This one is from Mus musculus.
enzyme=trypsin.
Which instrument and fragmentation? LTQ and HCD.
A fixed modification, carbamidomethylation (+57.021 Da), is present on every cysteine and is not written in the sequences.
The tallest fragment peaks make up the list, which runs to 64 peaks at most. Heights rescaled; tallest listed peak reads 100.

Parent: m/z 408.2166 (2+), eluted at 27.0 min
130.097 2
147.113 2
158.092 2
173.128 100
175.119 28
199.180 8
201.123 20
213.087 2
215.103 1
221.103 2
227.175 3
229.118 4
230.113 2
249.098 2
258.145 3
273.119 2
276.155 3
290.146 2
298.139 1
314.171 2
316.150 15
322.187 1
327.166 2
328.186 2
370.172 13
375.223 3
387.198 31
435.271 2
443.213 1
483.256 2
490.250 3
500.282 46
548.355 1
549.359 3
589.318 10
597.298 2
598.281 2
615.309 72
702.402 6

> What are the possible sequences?
1. SLDLPDR: very high, 99%

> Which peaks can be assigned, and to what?
175.12  y1
290.15  y2
387.20  y3
500.28  y4
615.31  y5
201.12  b2
316.15  b3
158.09  y1-NH3
273.12  y2-NH3
370.17  y3-NH3
483.26  y4-NH3
597.30  y5-H2O
598.28  y5-NH3
298.14  b3-H2O
173.13  a2
213.09  internal-PD
229.12  internal-LD

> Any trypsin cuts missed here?
No missed cleavages.

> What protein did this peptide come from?
Disks large-associated protein 2 (Dlgap2, Q8BJ42), residues 1012 to 1018.

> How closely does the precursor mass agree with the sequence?
The calculated m/z comes out at 408.2165, for an error of +0.2 ppm.